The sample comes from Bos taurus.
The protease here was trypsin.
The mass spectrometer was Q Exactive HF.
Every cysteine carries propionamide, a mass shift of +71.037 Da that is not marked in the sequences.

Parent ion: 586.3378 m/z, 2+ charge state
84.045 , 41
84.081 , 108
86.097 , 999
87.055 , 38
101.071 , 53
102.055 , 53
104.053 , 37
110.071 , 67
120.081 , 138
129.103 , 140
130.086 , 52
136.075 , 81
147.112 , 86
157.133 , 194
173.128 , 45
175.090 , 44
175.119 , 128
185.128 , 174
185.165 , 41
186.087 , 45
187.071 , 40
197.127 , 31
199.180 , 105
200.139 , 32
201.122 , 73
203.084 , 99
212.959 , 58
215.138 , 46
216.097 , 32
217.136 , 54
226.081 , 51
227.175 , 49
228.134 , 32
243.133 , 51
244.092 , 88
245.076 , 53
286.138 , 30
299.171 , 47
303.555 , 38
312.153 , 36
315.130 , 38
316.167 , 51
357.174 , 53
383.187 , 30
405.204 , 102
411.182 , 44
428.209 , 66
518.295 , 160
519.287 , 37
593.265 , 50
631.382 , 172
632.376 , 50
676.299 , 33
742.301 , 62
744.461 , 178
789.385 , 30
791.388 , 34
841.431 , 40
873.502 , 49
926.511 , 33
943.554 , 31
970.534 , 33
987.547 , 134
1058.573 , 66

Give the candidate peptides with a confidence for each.
#1 IANELLLTER 0.99

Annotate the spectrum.
86.097	imm L/I
157.133	a2
744.461	y6
185.128	b2
631.382	y5
518.295	y4
987.547	y8
175.119	y1
199.180	int(LL-28)
405.204	y3
244.092	int(NE)
1058.573	y9
428.209	b4
102.055	imm E
357.174	int(NEL)
243.133	int(EL)
226.081	int(NE-18)
227.175	int(LL)
873.502	y7
299.171	b3
215.138	int(LT)
186.087	int(AN)
411.182	b4-17
84.045	imm E-18
315.130	int(ANE)
87.055	imm N
970.534	y8-17
216.097	int(NE-28)
197.127	int(LT-18)